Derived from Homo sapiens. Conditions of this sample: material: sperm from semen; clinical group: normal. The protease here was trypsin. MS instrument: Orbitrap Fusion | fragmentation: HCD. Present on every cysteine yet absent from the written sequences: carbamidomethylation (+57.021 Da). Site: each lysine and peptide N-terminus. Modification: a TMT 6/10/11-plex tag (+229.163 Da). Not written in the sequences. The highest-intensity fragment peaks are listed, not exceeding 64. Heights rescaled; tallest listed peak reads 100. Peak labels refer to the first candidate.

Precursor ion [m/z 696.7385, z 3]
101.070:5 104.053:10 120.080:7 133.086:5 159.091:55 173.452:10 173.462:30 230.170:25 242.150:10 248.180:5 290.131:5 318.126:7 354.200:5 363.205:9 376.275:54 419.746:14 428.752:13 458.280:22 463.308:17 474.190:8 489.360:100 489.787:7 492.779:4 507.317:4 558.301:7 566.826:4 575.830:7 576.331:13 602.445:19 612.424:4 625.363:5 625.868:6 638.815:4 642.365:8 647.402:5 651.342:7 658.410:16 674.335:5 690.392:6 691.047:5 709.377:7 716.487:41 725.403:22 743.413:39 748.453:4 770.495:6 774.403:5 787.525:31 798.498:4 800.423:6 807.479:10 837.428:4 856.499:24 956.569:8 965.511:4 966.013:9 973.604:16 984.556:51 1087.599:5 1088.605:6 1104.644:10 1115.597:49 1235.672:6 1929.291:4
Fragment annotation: 101.070: Q immonium, 104.053: M immonium, 159.091: W immonium, 230.170: cleaved tag, 242.150: int(LQ), 290.131: int(MW-CO), 318.126: int(MW), 376.275: y1, 458.280: b2, 489.360: y2, 602.445: y3, 642.365: b4, 716.487: y4, 725.403: b5-H2O, 743.413: b5, 770.495: y5-NH3, 787.525: y5, 856.499: b6, 956.569: y6-NH3, 973.604: y6, 984.556: b7, 1087.599: a8, 1088.605: a8 iso1, 1104.644: y7, 1115.597: b8
Call: IDPSTLQMWANILK
P(correct): 99%
Modified residues: only the fixed ones; Molecular formula: C90[13C]8H160N20[15N]2O25S; Monoisotopic mass: 2087.1855 Da; Precursor error: +3.9 ppm; Matched intensity: 68%; Backbone bonds with an ion: 11 of 13; Observed mass: 2087.194 Da; Order not shown by the fragments: I1-D2, P3-S4